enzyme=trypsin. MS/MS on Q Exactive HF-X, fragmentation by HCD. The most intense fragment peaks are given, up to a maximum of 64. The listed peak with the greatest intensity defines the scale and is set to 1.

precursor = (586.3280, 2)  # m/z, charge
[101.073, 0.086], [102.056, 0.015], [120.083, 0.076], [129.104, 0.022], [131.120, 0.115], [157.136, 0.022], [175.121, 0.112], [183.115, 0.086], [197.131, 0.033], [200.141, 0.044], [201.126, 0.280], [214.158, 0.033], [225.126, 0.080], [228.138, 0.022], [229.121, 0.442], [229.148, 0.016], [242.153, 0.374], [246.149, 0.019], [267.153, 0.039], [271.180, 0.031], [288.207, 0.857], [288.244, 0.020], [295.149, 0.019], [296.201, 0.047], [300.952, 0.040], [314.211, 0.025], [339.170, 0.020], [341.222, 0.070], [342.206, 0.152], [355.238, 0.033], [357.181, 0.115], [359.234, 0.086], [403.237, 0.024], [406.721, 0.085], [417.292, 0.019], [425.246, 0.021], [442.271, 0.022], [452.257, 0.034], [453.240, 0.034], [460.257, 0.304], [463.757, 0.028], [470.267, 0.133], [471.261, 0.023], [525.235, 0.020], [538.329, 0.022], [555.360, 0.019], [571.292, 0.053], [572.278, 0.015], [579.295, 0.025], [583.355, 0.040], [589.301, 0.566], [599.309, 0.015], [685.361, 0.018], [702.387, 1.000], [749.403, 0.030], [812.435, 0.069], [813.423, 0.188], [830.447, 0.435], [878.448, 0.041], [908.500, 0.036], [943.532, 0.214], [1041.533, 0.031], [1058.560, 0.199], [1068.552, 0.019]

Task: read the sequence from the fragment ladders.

The precursor ion at m/z 586.3280 carries charge 2+, so its neutral mass is 1170.641 Da.

From the C-terminus, the y series, with water plus one proton (19.018) as its origin:
y1 175.121: +156.103 = R
y2 288.207: +113.086 = L/I
y3 403.237: +115.030 = D
y4 460.257: +57.020 = G
y5 589.301: +129.044 = E
y6 702.387: +113.086 = L/I
y7 830.447: +128.060 = Q
y8 943.532: +113.085 = L/I
y9 1058.560: +115.028 = D
Interval from the last y ion to the full peptide (MH+): 113.09 = L/I

Reading from the N-terminal end, the b series starts at a proton (1.007):
b2 229.121: +228.114 = maybe D + L/I, or E + V; order not shown
b3 342.206: +113.085 = L/I
b4 470.267: +128.061 = Q
b5 583.355: +113.088 = L/I

For the matched peptide, LDLQLEGDLR, the calculated mass is 1170.624 Da. The masses do not tell L from I, so that choice is not read from the ladders.

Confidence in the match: very strong, 99%
What each peak is: 702.387 y6, 288.207 y2, 589.301 y5, 229.121 b2, 830.447 y7, 242.153 internal LQ, 460.257 y4, 201.126 a2, 943.532 y8, 1058.560 y9, 813.423 y7-NH3, 342.206 b3, 470.267 b4, 357.181 internal DLQ, 175.121 y1, 101.073 immonium Q, 406.721 y7-H2O²⁺, 812.435 y7-H2O, 571.292 y5-H2O, 583.355 b5, 452.257 b4-H2O, 453.240 b4-NH3, 355.238 internal LQL, 214.158 internal LQ-CO, 271.180 y2-NH3, 1041.533 y9-NH3, 463.757 y8-NH3²⁺, 314.211 a3, 403.237 y3, 442.271 a4, 555.360 a5, 685.361 y6-NH3, 102.056 immonium E, 572.278 y5-NH3